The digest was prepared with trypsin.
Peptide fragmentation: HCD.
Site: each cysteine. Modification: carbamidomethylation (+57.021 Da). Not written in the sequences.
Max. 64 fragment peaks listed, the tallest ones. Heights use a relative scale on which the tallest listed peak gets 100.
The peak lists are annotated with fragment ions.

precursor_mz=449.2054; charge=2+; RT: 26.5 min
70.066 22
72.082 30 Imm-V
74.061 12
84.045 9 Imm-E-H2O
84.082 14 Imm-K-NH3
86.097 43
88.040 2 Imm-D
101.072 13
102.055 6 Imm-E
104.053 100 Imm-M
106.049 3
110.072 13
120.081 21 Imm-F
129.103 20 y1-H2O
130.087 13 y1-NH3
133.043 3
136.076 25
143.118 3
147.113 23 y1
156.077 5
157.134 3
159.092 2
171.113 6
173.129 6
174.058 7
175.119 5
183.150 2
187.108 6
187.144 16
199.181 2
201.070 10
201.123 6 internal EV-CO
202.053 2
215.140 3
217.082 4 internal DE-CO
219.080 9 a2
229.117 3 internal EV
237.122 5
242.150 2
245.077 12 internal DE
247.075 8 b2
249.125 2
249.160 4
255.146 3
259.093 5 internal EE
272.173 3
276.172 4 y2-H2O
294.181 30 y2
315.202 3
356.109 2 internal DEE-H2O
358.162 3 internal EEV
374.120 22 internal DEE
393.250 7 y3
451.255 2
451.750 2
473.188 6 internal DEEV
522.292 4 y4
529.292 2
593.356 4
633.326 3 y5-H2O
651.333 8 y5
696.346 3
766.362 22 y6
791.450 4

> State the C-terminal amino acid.
K, lysine.

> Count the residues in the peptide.
7 residues long.

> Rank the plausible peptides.
MDEEVFK (prob. 0.99)

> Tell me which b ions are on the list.
b2.

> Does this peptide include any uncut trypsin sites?
No, none.